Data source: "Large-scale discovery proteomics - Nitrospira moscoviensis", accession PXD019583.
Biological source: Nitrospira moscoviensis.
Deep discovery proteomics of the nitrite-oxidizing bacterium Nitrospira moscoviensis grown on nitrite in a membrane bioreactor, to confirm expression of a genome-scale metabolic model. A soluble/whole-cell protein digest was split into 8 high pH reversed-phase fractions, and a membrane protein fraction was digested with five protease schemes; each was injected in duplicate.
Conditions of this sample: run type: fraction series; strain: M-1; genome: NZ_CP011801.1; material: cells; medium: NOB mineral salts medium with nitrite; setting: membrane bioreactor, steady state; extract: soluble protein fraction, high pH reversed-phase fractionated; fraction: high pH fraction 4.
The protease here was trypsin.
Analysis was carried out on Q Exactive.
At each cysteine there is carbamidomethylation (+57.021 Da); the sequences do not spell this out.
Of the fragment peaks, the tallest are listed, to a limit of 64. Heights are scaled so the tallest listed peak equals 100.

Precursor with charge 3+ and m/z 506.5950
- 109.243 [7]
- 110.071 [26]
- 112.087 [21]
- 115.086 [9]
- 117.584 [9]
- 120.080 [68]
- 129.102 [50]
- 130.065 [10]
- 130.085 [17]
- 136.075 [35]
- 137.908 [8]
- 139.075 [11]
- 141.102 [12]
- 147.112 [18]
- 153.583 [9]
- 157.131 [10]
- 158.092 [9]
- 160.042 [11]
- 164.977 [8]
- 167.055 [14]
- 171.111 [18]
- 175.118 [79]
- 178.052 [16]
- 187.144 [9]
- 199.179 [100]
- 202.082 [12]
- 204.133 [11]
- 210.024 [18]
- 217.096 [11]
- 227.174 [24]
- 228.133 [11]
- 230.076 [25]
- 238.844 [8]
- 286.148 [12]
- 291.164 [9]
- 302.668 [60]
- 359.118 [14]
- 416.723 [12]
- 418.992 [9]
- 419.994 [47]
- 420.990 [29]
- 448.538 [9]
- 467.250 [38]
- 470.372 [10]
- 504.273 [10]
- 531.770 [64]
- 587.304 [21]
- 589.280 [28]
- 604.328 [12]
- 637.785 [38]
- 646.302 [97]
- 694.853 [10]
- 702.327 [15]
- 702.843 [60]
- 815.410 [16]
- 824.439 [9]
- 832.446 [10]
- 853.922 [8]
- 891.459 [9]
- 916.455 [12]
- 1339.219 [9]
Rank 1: ILNDETLDCLRR
Confidence: 99%
Molecular formula: C62H108N20O22S
Precursor error: -2.4 ppm
Observed mass: 1516.763 Da
Residues the ladder does not order: L7-D8, C9-R11
Fragment assignments:
112.09,R-NH3 immonium
158.09,y1-NH3
175.12,y1
199.18,a2
202.08,ND-CO internal
227.17,b2
228.13,LN internal
230.08,ND internal
302.67,y4^2+
359.12,NDE internal
416.72,y6^2+
467.25,y7^2+
531.77,y8^2+
587.30,y4-NH3
589.28,y9^2+
604.33,y4
637.79,y10-NH3^2+
646.30,y10^2+
702.33,y5-NH3
702.84,y11^2+
815.41,y6-NH3
832.45,y6
916.46,y7-NH3